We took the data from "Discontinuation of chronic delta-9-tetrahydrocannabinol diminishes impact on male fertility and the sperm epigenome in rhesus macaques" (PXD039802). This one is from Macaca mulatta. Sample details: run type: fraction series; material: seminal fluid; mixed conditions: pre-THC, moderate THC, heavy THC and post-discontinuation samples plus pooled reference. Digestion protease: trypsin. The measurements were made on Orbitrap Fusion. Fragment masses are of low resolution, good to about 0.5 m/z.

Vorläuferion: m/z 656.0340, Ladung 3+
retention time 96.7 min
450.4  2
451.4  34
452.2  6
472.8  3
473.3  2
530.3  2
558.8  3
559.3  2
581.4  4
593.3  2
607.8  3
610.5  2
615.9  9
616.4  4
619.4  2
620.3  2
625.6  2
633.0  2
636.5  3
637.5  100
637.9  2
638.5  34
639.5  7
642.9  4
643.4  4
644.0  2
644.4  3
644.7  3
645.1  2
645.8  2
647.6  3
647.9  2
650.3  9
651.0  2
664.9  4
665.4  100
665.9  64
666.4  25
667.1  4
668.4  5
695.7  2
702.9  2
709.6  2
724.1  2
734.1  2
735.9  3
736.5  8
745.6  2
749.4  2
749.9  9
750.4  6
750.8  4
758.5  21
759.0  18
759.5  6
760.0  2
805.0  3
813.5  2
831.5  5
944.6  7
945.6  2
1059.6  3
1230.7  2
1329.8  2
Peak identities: y1 451.4 | y1 13C 452.2 | b5++ 472.8 | b6++ 530.3 | b7++ 558.8 | b2 581.4 | b8++ 615.9 | y2-H2O 619.4 | y2 637.5 | b9++ 665.4 | b3 668.4 | y3 736.5 | y10++ or b10-H2O++ 749.9 | b10++ 758.5 | b4 831.5 | b5 944.6 | b5 13C 945.6 | b6 1059.6
Assignment: (tmtpro)-YISYIDGNVWK(tmtpro) [0.99]
Modified residues: a TMTpro tag on the N-terminus and a TMTpro tag on K11; Elemental formula: C81[13C]14H142N16[15N]4O24; Monoisotopic mass: 1965.0857 Da; Bonds covered: 9 of 10; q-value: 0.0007; Precursor neutral mass: 1965.080 Da